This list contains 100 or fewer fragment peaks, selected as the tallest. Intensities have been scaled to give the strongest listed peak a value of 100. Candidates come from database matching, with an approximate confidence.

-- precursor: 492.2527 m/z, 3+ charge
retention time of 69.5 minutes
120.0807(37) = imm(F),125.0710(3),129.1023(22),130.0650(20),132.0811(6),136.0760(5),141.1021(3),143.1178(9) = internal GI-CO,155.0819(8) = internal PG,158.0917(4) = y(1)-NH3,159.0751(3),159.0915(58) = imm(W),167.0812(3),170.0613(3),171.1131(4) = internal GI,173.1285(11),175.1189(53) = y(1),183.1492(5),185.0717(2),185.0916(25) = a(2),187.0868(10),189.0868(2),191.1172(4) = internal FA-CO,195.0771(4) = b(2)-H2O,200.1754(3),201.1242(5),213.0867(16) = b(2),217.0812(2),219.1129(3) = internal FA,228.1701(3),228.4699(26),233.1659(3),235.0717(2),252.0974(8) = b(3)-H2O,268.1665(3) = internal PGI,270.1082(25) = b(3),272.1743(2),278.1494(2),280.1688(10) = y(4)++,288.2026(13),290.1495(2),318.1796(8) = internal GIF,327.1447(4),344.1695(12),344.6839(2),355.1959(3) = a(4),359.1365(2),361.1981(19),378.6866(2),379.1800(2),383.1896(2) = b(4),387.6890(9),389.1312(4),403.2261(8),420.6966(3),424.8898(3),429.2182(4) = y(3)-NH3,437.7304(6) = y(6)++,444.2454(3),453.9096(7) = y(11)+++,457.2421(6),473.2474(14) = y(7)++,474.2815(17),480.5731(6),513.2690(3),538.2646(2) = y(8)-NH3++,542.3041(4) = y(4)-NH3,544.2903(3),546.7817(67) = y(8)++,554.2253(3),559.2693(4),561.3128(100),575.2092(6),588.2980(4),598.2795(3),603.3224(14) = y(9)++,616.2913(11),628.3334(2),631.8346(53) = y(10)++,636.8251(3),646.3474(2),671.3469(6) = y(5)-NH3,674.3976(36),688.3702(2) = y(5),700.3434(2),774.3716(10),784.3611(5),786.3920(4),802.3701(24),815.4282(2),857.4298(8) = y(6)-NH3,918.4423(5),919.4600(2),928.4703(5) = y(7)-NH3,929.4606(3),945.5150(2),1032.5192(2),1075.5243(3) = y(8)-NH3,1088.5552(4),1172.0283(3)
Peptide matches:
1) DPGIFAWEIRDR	99%
PTMs: none
Molecular formula: C67H99N19O19
Error: -0.1 ppm
Intensity explained: 48%
Bonds covered: 9 of 11
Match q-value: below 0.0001
Observed mass: 1473.736 Da
Probable co-eluting peptide: KVSEDGWISLWR, charge 3, m/z 492.59; its peaks: b(2) 228.1701, y(2) 361.1981, b(4) 444.2454, y(3) 474.2815, b(5) 559.2693, y(4) 561.3128, b(6) 616.2913, y(5) 674.3976, b(7) 802.3701, y(8) 1032.5192

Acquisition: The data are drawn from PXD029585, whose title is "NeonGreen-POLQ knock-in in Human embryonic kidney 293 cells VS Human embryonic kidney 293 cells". The sample comes from Homo sapiens. The digesting enzyme was trypsin. Spectra were acquired by HCD fragmentation; the instrument was Orbitrap Exploris 480.